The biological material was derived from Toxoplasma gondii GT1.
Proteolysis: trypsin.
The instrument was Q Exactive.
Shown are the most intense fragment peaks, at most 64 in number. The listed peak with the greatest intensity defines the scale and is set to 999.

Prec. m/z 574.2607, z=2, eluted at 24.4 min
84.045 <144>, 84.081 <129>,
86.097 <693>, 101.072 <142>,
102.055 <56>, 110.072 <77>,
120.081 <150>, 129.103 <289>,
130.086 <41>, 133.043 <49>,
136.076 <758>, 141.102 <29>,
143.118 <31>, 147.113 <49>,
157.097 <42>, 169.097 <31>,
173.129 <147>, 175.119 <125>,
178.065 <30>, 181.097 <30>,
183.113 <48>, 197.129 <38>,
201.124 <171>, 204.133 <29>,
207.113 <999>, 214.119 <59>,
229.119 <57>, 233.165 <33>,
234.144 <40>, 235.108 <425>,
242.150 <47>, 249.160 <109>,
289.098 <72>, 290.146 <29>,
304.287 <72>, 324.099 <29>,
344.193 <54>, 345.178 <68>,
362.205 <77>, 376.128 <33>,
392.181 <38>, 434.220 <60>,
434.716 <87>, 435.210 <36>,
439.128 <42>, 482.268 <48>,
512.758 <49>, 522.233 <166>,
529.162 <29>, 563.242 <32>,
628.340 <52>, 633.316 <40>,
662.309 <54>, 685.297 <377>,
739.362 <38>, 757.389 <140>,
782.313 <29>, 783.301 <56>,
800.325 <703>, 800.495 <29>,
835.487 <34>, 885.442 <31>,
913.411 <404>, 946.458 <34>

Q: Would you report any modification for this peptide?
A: Yes, record carbamidomethylation on C6.

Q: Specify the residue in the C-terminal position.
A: Lysine (K).

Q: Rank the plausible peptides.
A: AYIDYC[Carbamidomethyl]QSK
Probability: 99%
Runners-up: none

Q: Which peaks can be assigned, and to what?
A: y1 = 147.113; y2 = 234.144; y3 = 362.205; y4 = 522.233; y5 = 685.297; y6 = 800.325; y7 = 913.411; b2 = 235.108; y1-H2O = 129.103; y1-NH3 = 130.086; y3-H2O = 344.193; y3-NH3 = 345.178; y6-H2O = 782.313; y6-NH3 = 783.301; a2 = 207.113; internal-ID-CO = 201.124; internal-ID = 229.119; internal-C[Carbamidomethyl]Q = 289.098; internal-C[Carbamidomethyl]QS = 376.128; internal-YID = 392.181; internal-DYC[Carbamidomethyl] = 439.128; imm Q-NH3 = 84.045; imm K-NH3 = 84.081; imm L/I = 86.097; imm Q = 101.072; imm C(cam) = 133.043; imm Y = 136.076

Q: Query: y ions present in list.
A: y1, y2, y3, y4, y5, y6 and y7.